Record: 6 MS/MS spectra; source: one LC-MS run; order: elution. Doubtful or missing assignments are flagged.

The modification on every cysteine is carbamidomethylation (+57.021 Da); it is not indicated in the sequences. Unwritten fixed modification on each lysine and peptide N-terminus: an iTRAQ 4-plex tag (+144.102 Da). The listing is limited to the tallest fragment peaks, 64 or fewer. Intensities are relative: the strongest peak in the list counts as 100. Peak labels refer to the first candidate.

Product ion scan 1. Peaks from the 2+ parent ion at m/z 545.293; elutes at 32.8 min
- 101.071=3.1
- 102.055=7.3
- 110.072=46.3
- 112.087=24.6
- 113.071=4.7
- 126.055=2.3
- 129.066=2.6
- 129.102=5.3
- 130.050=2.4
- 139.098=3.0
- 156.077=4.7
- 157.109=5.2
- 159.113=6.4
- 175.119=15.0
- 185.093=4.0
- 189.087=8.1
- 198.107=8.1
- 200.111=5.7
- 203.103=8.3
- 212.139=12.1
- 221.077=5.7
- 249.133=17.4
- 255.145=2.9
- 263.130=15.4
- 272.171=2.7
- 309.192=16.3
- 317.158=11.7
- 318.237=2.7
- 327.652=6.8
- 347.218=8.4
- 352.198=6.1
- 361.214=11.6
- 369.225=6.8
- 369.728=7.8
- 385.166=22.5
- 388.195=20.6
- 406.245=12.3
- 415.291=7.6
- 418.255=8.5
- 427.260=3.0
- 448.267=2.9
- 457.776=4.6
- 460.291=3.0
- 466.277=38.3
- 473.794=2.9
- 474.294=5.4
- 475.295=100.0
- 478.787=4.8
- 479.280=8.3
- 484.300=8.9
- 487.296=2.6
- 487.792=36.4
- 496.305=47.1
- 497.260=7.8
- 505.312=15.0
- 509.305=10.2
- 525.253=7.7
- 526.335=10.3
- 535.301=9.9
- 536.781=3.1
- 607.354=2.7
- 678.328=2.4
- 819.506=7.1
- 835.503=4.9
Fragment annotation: 175.12 is y1 +R, 272.17 is y2 +P, 369.23 is y3 +P, 466.28 is y4 +P, 157.11 is y1-H2O, 255.15 is y2-NH3, 352.20 is y3-NH3, 448.27 is y4-H2O, 535.30 is y5-H3PO4, 526.34 is b3-H3PO4, 496.31 is precursor-H3PO4++, 536.78 is precursor-NH3++, 112.09 is Imm-R-NH3
Match: RRS(+79.97)PPPR [0.99]
Chemical formula: C40[13C]3H77N17[15N]O13P
Calculated monoisotopic mass: 1088.5726 Da
Precursor neutral mass: 1088.571 Da

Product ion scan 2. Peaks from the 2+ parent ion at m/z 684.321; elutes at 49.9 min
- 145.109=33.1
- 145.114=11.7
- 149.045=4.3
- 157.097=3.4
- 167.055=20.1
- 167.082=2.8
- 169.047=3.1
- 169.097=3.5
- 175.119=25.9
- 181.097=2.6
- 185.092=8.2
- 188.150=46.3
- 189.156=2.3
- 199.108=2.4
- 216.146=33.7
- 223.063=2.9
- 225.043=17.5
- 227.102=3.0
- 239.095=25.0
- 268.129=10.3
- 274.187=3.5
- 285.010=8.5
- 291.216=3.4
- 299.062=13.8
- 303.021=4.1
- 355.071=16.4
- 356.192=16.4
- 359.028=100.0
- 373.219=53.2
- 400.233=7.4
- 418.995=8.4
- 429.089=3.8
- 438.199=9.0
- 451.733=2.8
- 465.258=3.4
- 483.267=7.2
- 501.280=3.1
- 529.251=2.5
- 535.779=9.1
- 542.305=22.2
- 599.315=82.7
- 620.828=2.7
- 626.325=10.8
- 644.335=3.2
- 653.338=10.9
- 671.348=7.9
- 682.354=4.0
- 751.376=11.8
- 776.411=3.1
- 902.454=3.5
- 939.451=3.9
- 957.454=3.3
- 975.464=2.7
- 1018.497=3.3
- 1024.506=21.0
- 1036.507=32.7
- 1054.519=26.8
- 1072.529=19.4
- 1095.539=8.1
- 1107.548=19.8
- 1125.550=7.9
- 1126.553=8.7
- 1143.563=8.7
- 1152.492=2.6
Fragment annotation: 175.12 is y1 +R, 373.22 is y3 +PT, 599.32 is y5 +PE, 1152.49 is y10, 216.15 is b1 +A, 400.23 is b3 +PS, 501.28 is b4 +T, 356.19 is y3-NH3, 682.35 is y6-H3PO4, 1054.52 is y10-H3PO4, 483.27 is b4-H2O, 671.35 is b6-H3PO4, 1095.54 is b10-H3PO4, 188.15 is a1, 145.11 is cleaved tag
Match: APSTST(+79.97)PEPTR [0.95]
Chemical formula: C51[13C]3H91N15[15N]O23P
Calculated monoisotopic mass: 1366.6252 Da
Precursor neutral mass: 1366.627 Da

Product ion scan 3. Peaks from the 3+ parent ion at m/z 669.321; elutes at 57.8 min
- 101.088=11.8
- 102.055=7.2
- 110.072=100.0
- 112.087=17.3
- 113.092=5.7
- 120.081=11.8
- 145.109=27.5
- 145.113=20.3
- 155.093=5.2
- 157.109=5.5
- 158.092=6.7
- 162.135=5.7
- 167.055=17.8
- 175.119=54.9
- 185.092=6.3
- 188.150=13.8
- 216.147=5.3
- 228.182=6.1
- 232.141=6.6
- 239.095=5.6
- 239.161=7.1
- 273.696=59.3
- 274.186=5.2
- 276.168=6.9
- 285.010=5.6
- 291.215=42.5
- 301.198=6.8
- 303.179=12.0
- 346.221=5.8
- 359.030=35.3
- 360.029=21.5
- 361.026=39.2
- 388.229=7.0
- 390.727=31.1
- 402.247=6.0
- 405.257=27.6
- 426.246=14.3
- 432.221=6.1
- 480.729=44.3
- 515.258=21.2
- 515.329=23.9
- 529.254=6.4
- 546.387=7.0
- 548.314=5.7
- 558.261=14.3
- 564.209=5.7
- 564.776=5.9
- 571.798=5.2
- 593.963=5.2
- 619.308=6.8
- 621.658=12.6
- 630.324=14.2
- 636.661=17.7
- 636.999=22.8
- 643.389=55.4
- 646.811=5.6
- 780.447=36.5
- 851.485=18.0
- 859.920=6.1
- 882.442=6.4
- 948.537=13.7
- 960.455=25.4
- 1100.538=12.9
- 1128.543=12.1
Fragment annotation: 175.12 is y1 +R, 402.25 is y3 +NL, 515.33 is y4 +L, 643.39 is y5 +Q, 780.45 is y6 +H, 390.73 is y6++, 851.49 is y7 +A, 426.25 is y7++, 948.54 is y8 +P, 232.14 is b1 +S, 157.11 is y1-H2O, 158.09 is y1-NH3, 960.46 is b8-H3PO4, 480.73 is b8-H3PO4++, 529.25 is b9-H3PO4++, 1128.54 is b10-H3PO4, 564.78 is b10-H3PO4++, 636.66 is precursor-H3PO4+++, 102.06 is Imm-E, 110.07 is Imm-H, 112.09 is Imm-R-NH3, 145.11 is cleaved tag, 637.00 is precursor-H3PO4+++ isotope
Match: SREESSGT(+79.97)PAHQLNLR [0.40] or SREES(+79.97)SGTPAHQLNLR [0.25] or SREESS(+79.97)GTPAHQLNLR [0.15] or S(+79.97)REESSGTPAHQLNLR [0.10]
Precursor neutral mass: 2004.941 Da

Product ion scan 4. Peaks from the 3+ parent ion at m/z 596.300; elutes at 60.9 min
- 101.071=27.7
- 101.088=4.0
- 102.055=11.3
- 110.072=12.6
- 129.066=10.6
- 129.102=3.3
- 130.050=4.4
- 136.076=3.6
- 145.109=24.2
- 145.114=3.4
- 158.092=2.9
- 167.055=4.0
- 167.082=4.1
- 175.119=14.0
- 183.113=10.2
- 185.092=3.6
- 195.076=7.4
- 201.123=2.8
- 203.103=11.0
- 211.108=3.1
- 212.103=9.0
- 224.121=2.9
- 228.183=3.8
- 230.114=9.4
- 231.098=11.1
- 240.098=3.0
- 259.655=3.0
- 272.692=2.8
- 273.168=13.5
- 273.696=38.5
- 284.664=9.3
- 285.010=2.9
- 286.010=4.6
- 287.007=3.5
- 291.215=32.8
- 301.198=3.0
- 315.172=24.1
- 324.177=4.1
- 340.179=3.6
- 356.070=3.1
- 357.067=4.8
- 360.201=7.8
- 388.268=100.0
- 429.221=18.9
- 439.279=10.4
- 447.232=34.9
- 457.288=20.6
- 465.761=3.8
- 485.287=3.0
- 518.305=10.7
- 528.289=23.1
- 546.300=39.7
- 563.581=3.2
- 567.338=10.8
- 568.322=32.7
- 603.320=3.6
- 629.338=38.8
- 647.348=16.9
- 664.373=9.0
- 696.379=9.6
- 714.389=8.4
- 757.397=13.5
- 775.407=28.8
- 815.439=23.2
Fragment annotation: 291.22 is y1 +K, 388.27 is y2 +P, 273.17 is b1 +Q, 360.20 is b2 +S, 447.23 is b3 +S, 546.30 is b4 +V, 647.35 is b5 +T, 775.41 is b6 +Q, 457.29 is y3-H3PO4, 714.39 is y5-H3PO4, 815.44 is y6-H3PO4, 429.22 is b3-H2O, 528.29 is b4-H2O, 629.34 is b5-H2O, 757.40 is b6-H2O, 518.31 is a4, 183.11 is int. VT-H2O, 201.12 is int. VT, 203.10 is int. TE-CO, 212.10 is int. TQ-H2O, 230.11 is int. TQ, 231.10 is int. TE, 101.07 is Imm-Q, 102.06 is Imm-E, 145.11 is cleaved tag
Match: QSSVTQVTEQS(+79.97)PK [0.98]
Chemical formula: C66[13C]6H124N19[15N]2O29P
Calculated monoisotopic mass: 1785.8753 Da
Precursor neutral mass: 1785.878 Da

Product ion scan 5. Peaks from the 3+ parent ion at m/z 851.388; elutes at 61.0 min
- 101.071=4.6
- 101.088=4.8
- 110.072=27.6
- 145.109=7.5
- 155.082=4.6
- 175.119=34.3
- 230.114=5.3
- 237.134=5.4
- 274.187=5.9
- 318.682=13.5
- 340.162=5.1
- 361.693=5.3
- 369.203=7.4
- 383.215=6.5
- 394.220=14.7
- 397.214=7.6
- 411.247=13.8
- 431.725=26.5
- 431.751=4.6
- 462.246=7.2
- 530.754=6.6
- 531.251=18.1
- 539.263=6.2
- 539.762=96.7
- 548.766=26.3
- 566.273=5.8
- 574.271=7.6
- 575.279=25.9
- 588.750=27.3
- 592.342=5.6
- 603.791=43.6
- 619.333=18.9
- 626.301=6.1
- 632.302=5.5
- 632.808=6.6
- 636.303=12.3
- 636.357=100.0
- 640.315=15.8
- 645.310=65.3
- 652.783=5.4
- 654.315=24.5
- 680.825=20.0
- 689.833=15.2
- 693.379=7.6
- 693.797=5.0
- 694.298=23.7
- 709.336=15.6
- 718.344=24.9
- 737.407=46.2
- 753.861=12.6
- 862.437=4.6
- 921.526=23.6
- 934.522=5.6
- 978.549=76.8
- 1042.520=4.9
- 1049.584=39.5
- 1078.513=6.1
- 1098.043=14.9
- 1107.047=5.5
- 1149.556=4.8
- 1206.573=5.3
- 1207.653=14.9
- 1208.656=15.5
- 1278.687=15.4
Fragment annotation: 175.12 is y1 +R, 274.19 is y2 +V, 411.25 is y3 +H, 636.36 is y5 +PQ, 318.68 is y5++, 737.41 is y6 +T, 921.53 is y8 +AL, 978.55 is y9 +G, 1049.58 is y10 +A, 1207.65 is y12 +GT, 1278.69 is y13 +A, 369.20 is b2 +SH, 394.22 is y3-NH3, 619.33 is y5-NH3, 361.69 is b5-H3PO4++, 397.21 is b6-H3PO4++, 588.75 is b9-H3PO4++, 652.78 is b11-H3PO4++, 230.11 is int. AGT, 237.13 is int. HV, 462.25 is int. PQHV, 101.07 is Imm-Q, 110.07 is Imm-H, 145.11 is cleaved tag, 1208.66 is y12 isotope
Match: SHS(+79.97)RQAS(+79.97)TDAGTAGALTPQHVR [0.40] or SHS(+79.97)RQAST(+79.97)DAGTAGALTPQHVR [0.25] or S(+79.97)HSRQAS(+79.97)TDAGTAGALTPQHVR [0.20] or S(+79.97)HSRQAST(+79.97)DAGTAGALTPQHVR [0.10]
Precursor neutral mass: 2551.142 Da

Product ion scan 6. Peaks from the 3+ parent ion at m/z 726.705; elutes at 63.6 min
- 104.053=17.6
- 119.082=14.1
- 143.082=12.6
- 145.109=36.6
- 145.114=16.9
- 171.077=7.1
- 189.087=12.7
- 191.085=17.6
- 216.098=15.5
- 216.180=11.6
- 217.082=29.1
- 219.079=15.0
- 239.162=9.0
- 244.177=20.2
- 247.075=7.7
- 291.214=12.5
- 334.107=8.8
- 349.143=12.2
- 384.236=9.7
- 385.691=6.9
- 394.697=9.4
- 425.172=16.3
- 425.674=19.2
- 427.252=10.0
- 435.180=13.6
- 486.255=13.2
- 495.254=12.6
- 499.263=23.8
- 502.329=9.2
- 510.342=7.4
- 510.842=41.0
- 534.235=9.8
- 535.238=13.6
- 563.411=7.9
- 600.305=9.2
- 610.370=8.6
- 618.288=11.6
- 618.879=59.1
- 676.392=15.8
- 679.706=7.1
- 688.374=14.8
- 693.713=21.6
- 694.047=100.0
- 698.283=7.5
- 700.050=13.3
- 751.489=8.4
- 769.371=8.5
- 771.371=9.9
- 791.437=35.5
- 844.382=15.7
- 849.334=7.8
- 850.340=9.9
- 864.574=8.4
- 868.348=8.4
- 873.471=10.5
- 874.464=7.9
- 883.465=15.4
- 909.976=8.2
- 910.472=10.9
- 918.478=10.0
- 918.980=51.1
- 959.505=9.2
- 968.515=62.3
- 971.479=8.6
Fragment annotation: 291.21 is y1 +K, 563.41 is y2 +K, 751.49 is y4 +TS, 864.57 is y5 +I, 510.84 is y6++ +R, 618.88 is y8++ +TD, 676.39 is y9++ +D, 791.44 is y11++ +TE, 244.18 is b1 +V, 698.28 is b5, 502.33 is y6-NH3++, 610.37 is y8-NH3++, 883.47 is y13-H3PO4++, 918.98 is y14-H3PO4++, 384.24 is b3-H3PO4, 499.26 is b4-H3PO4, 600.31 is b5-H3PO4, 844.38 is b7-H3PO4, 216.18 is a1, 694.05 is precursor-H3PO4+++, 171.08 is int. TS-H2O, 189.09 is int. TS, 217.08 is int. DT, 145.11 is cleaved tag
Match: VAS(+79.97)DTEDTDRITSKK [0.99]
Chemical formula: C79[13C]9H153N23[15N]3O35P
Calculated monoisotopic mass: 2177.0942 Da
Precursor neutral mass: 2177.093 Da

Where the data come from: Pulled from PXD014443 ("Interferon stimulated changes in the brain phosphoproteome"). Organism(s): Mus musculus. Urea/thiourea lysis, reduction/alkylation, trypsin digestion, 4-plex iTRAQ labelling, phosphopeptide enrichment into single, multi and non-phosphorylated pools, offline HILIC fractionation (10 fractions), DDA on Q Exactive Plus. Recorded for this sample: material: primary astrocytes; extract: singly phosphorylated peptides; fraction: 2. Protein digestion was performed with trypsin.